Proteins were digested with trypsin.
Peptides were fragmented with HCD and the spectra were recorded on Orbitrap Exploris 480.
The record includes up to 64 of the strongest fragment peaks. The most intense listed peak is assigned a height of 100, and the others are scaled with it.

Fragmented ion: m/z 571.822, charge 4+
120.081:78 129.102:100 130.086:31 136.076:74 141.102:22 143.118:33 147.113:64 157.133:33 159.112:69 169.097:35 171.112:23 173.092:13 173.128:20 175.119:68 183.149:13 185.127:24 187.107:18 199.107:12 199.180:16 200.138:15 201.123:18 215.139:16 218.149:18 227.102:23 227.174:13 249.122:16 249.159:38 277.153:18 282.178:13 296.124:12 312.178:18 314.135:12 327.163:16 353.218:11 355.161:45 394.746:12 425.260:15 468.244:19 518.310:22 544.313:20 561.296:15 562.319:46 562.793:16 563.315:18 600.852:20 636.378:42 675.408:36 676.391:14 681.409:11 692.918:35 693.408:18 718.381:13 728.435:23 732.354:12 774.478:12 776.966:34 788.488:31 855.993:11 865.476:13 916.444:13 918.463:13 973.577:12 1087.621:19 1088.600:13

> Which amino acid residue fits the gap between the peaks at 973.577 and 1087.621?
Peak-to-peak difference 114.044; matches asparagine (N), residue mass 114.043.

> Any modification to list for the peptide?
No, none.

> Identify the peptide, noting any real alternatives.
LYAPESAPALALNAQIEKTKR
Assignment confidence: 99%

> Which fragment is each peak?
imm. Y 136.076 | y1 175.119 | y11^2 636.378 | a2 249.159 | y12^2 692.918 | y14^2 776.966 | y13^2 728.435 | y14^3 518.310 | y10^2 600.852 | y9^2 544.313 | y9 1087.621 | b2 277.153 | int. SAPA 327.163 | int. PAL 282.178 | int. PES-H2O 296.124 | b7 732.354 | y8 973.577 | y6 774.478 | int. PES 314.135 | y16^2 855.993 | int. APAL 353.218

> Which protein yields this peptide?
Photosystem I reaction center subunit III, chloroplastic (PSAF, Q9SHE8), residues 98 to 118 (other genes whose proteins hold it: 1).

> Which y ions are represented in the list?
y1, y6, y8, y9, y10, y11, y12, y13, y14 and y16.